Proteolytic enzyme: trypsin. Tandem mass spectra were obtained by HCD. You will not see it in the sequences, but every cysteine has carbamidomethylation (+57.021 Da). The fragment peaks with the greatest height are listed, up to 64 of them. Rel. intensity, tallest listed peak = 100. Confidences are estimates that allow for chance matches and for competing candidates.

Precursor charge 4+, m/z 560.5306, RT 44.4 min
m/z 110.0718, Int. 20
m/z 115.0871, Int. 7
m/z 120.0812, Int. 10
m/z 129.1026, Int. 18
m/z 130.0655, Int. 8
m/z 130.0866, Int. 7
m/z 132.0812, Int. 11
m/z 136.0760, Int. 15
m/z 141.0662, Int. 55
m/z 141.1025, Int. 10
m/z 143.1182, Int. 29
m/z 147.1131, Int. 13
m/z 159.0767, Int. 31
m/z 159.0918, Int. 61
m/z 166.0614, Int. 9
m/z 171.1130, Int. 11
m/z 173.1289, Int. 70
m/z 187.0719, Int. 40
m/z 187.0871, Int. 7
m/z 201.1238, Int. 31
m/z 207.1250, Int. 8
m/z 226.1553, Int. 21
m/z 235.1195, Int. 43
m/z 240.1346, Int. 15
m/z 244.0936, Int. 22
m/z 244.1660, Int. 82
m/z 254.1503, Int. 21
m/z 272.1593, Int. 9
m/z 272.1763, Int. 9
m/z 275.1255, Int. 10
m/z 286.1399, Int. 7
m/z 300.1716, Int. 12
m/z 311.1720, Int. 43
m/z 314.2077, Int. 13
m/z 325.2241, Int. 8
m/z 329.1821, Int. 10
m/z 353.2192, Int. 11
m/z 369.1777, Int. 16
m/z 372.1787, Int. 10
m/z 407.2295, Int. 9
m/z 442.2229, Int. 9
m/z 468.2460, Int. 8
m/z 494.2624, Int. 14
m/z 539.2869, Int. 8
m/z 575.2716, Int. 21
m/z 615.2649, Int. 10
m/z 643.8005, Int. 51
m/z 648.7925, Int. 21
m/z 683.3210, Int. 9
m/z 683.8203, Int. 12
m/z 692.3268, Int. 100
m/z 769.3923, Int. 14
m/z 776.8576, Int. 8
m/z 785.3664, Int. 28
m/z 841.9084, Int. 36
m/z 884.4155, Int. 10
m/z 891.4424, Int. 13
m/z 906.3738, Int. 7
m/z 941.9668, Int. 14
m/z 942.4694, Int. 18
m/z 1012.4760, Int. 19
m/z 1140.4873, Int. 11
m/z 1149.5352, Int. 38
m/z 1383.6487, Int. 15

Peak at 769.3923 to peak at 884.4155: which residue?
A gap of 115.0232 fits aspartate (D), residue mass 115.0269.

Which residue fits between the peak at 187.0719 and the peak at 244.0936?
The two peaks differ by 57.0217; this matches glycine (G), residue mass 57.0215.

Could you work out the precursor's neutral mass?
(m/z − 1.00728) × 4 = 2238.093 Da.

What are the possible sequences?
ADGLTVLWPHHQDFQSYPK
Probability correct: 0.99
Next best: -

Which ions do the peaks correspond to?
y11^2 (692.33), y2 (244.17), internal TV-CO (173.13), imm W (159.09), y10^2 (643.80), internal PH (235.12), b2 (187.07), y9 (1149.54), y13^2 (841.91), internal TV (201.12), a2 (159.08), internal GL-CO (143.12), y12^2 (785.37), b3 (244.09), y2-H2O (226.16), y9^2 (575.27), internal GLT-H2O (254.15), imm H (110.07), y8 (1012.48), y15^2 M+1 (942.47), y1-H2O (129.10), y11 (1383.65), imm Y (136.08), y6 (769.39), y4 (494.26), y15^2 (941.97), y14^2 (891.44), internal LTV (314.21), y1 (147.11), y11-NH3^2 (683.82), internal LW (300.17), internal GL (171.11), imm F (120.08), internal HH (275.13), y7 (884.42), internal PHHQD (615.26), internal PHH (372.18), internal LW-CO (272.18), y3 (407.23), y11-H2O^2 (683.32), internal GLT (272.16), y12-NH3^2 (776.86), b6-H2O (539.29), internal PH-CO (207.13), internal DGL (286.14), y1-NH3 (130.09)

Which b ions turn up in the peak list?
b2 and b3.

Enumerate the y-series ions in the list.
y1, y2, y3, y4, y6, y7, y8, y9, y10, y11, y12, y13, y14 and y15.

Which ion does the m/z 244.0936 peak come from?
Ion b3 is the peak at m/z 244.0936: the first 3 residues (ADG), charge 1+.

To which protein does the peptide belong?
Interleukin-1 receptor type 2 (IL1R2, P27930), residues 380 to 398.